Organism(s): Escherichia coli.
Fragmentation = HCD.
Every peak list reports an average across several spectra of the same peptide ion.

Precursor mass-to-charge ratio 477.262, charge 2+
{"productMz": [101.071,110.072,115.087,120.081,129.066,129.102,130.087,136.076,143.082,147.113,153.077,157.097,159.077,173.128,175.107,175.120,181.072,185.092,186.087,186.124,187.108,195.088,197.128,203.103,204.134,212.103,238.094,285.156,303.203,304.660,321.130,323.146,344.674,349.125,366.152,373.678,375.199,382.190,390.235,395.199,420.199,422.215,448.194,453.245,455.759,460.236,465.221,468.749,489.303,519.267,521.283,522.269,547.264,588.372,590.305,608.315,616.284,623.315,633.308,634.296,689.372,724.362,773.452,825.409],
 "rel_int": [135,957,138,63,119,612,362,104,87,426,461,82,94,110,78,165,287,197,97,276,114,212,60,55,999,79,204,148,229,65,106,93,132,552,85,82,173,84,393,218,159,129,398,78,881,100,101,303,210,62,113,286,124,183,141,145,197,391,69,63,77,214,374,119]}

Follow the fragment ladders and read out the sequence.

For precursor m/z 477.262 and charge 2+: neutral mass 952.509 Da.

The y ions, taken from the C-terminus, build up from water plus a proton (19.018):
y1 147.113: +128.095 = K
y2 204.134: +57.021 = G
y3 303.203: +99.069 = V
y4 390.235: +87.032 = S
y5 489.303: +99.068 = V
y6 588.372: +99.069 = V
y8 773.452: +185.080 = possibly A + N, or G + Q (order not shown)
Whole peptide (MH+) minus the last y ion: 180.06 = H with the terminal +43.01

b series, read from the N-terminus, beginning at a proton (1.007):
b1 181.072: +180.065 = H with the terminal +43.01
b2 238.094: +57.022 = G
b3 366.152: +128.058 = Q
b4 465.221: +99.069 = V

We match the spectrum to [+43.0058]-HGQVVSVGK, calculated mass 952.509 Da.

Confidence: near certain, 99%
Assigned peaks:
Q immonium	101.071
H immonium	110.072
y1-H2O	129.102
y1-NH3	130.087
y1	147.113
a1	153.077
int VG	157.097
b1	181.072
int GQ	186.087
y2-H2O	186.124
y2-NH3	187.108
y2	204.134
b2	238.094
int GQV	285.156
y3	303.203
b3-NH3	349.125
b3	366.152
y4	390.235
b4-NH3	448.194
b4	465.221
p-NH3 2+	468.749
y5	489.303
b5-NH3	547.264
y6	588.372
b6-H2O	633.308
b6-NH3	634.296
y8	773.452